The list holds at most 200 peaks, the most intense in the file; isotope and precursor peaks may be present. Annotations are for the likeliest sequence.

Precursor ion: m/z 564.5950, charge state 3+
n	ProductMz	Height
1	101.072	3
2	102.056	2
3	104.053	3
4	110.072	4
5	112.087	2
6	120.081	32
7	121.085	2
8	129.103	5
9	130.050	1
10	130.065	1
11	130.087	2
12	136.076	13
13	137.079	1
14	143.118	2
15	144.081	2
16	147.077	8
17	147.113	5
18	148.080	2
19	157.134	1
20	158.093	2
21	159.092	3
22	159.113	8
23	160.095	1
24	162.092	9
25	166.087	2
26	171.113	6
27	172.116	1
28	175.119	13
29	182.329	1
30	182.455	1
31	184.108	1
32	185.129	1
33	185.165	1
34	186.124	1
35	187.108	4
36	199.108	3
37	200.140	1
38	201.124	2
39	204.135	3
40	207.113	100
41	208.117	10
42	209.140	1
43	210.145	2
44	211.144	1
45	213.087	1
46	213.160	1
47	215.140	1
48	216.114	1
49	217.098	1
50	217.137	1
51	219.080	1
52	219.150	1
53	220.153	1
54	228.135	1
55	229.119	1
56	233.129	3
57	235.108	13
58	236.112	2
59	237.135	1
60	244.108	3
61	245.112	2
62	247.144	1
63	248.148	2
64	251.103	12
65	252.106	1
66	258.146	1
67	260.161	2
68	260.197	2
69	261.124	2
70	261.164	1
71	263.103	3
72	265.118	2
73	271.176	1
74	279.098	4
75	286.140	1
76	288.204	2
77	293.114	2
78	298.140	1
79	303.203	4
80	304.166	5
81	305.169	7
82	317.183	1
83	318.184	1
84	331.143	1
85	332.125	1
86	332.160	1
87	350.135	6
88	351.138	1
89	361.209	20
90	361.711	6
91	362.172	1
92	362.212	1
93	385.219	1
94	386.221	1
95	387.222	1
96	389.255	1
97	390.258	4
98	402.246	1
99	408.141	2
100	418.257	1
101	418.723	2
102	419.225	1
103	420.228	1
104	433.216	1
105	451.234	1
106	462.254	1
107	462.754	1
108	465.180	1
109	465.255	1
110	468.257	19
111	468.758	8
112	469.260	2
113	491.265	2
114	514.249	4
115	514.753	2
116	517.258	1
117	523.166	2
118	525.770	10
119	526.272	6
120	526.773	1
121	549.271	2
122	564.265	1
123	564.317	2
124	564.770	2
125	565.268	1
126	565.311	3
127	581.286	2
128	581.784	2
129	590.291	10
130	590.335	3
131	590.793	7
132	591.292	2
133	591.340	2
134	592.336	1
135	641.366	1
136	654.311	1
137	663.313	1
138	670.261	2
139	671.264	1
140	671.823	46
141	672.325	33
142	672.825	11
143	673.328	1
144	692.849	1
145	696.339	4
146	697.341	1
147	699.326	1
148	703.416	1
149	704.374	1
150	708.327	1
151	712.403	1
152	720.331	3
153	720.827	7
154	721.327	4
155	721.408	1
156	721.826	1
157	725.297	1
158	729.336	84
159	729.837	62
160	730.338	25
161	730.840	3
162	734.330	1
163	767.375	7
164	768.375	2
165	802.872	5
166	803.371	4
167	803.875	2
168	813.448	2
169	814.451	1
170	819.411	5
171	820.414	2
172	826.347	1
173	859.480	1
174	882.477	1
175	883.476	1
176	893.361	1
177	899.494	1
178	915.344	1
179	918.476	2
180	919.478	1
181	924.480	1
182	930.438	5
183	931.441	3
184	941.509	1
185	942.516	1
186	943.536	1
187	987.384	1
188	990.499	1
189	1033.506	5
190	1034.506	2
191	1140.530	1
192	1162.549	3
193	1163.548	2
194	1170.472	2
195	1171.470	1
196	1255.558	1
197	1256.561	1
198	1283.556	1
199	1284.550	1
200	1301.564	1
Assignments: 102.056 imm(E) | 112.087 imm(R-NH3) | 120.081 imm(F) | 121.085 imm(F) 13C | 136.076 imm(Y) | 137.079 imm(Y) 13C | 158.093 y1-NH3 | 175.119 y1 | 200.140 internal NL-CO | 207.113 a2 | 208.117 a2 13C | 217.098 b2-H2O | 228.135 internal NL | 235.108 b2 | 236.112 b2 13C | 251.103 internal DY-CO | 252.106 internal DY-CO 13C | 263.103 internal FD | 265.118 internal YE-CO | 271.176 y2-NH3 | 279.098 internal DY | 288.204 y2 | 293.114 internal YE | 332.125 b3-H2O | 350.135 b3 | 351.138 b3 13C | 361.209 y5++ | 361.711 y5++ 13C | 362.212 y5++ 13C2 | 385.219 y3-NH3 | 402.246 y3 | 408.141 internal DYE | 418.723 y6++ | 419.225 y6++ 13C | 468.257 y7++ | 468.758 y7++ 13C | 469.260 y7++ 13C2 | 517.258 y8-NH3++ | 523.166 internal DYED | 525.770 y8++ | 526.272 y8++ 13C | 526.773 y8++ 13C2 | 581.286 y9-H2O++ | 581.784 y9-NH3++ | 590.291 y9++ | 590.793 y9++ 13C | 591.292 y9++ 13C2 | 663.313 y10-NH3++ | 671.823 y10++ | 672.325 y10++ 13C | 672.825 y10++ 13C2 | 673.328 y10++ 13C3 | 720.331 y11-H2O++ | 720.827 y11-NH3++ | 721.327 y11-NH3++ 13C | 721.408 y5 | 721.826 y11-NH3++ 13C2 | 729.336 y11++ | 729.837 y11++ 13C | 730.338 y11++ 13C2 | 730.840 y11++ 13C3 | 802.872 y12++ | 803.371 y12++ 13C | 803.875 y12++ 13C2 | 819.411 y6-NH3 | 820.414 y6-NH3 13C | 918.476 y7-NH3 | 919.478 y7-NH3 13C | 1033.506 y8-NH3 | 1034.506 y8-NH3 13C | 1162.549 y9-NH3 | 1163.548 y9-NH3 13C
ID: SFDYEDVDRYNLR 99%
Molecular formula: C74H106N20O26
Theoretical neutral mass: 1690.7587 Da
Precursor mass error: +2.6 ppm
Observed mass: 1690.763 Da
Order not fixed by the main ion series: R9-Y10

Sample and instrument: The sample analysed here came from Actinia fragacea. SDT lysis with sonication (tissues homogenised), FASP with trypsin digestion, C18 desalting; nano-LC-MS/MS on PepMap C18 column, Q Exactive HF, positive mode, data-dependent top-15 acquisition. The proteins were cleaved with trypsin. Precursors were fragmented using HCD; instrument: Q Exactive HF.